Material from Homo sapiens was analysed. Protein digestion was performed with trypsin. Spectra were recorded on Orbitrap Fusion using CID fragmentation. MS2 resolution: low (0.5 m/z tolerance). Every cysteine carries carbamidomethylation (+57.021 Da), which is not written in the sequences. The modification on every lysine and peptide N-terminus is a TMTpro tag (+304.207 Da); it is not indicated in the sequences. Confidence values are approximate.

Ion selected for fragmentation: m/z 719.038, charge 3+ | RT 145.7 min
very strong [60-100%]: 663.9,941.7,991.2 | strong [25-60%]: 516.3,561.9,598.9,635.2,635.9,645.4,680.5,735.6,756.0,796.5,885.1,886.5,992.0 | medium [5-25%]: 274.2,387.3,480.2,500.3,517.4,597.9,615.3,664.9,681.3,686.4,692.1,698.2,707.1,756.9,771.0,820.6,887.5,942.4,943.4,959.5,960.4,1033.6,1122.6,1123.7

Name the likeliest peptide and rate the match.
YSLQYYM[Oxidation]GLAEELVR (0.99)

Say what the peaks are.
y2 +VR	274.2
y3 +L	387.3
y4 +E	516.3
y5 +E	645.4
y8 +GLA	886.5
y9 +M[Oxidation]	1033.6
y10²⁺ +Y	598.9
y11²⁺ +Y	680.5
b4	796.5
b5 +Y	959.5
b6 +Y	1122.6
b6²⁺	561.9
b7²⁺ +M[Oxidation]	635.2
b8²⁺ +G	663.9
b10²⁺ +LA	756.0
b11²⁺ +E	820.6
b12²⁺ +E	885.1
b13²⁺ +L	941.7
b14²⁺ +V	991.2
y12-H2O²⁺	735.6
y8+i	887.5
b5+i	960.4
b6+i	1123.7

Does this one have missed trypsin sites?
Zero missed sites.

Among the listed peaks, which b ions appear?
b4, b5, b6, b7, b8, b10, b11, b12, b13 and b14.